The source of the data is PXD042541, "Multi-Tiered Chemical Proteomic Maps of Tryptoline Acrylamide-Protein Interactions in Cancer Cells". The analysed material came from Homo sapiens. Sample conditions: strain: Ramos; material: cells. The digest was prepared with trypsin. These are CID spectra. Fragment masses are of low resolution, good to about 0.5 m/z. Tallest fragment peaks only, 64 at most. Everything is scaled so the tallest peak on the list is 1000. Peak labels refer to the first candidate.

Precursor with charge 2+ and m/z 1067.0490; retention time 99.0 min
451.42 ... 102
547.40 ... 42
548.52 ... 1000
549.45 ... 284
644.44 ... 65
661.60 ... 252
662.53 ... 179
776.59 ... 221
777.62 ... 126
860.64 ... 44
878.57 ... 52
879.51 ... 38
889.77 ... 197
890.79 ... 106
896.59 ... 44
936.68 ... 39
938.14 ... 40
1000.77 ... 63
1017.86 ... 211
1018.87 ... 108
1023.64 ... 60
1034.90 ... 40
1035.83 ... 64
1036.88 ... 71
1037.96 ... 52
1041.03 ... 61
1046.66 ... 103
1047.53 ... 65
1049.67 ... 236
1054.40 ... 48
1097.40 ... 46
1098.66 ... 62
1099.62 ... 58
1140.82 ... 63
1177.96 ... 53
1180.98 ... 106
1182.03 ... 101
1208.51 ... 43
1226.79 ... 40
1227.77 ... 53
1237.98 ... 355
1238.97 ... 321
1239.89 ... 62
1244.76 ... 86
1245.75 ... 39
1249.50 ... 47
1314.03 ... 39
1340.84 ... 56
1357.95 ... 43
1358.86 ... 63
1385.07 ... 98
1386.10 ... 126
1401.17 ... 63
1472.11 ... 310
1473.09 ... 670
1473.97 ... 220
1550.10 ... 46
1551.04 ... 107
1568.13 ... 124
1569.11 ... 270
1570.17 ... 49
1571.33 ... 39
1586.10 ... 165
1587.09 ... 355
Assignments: 451.42 [y1] | 548.52 [y2] | 549.45 [y2 isotope] | 644.44 [b6-18] | 661.60 [y3] | 776.59 [y4] | 777.62 [y4 isotope] | 878.57 [b8-18] | 889.77 [y5] | 890.79 [y5 isotope] | 896.59 [b8] | 936.68 [b9-17] | 1000.77 [y6-17] | 1017.86 [y6] | 1018.87 [y6 isotope] | 1098.66 [b10-18] | 1180.98 [y7] | 1226.79 [b11-18] | 1227.77 [b11-17] | 1237.98 [y8] | 1238.97 [y8 isotope] | 1244.76 [b11] | 1245.75 [b11 isotope] | 1340.84 [b12-17] | 1357.95 [b12] | 1385.07 [y9] | 1472.11 [y10] | 1473.09 [b13] | 1473.97 [b13 isotope] | 1568.13 [b14-18] | 1569.11 [b14-17] | 1570.17 [b14-17 isotope] | 1586.10 [b14]
Peptide: MQDTSVSFGYQLDLPK[+304.2071] 99%
Elemental formula: C89[13C]7H150N20[15N]2O30S
Calculated monoisotopic mass: 2132.0784 Da
Precursor error: +2.3 ppm
Explained intensity: 71%
Cleavages seen: 10 of 15
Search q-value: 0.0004
Protein: Mitochondrial import receptor subunit TOM40 homolog (TOMM40, O96008)
Taxon: Homo sapiens
Precursor neutral mass: 2132.083 Da
Residues the ladder does not order: M1-V6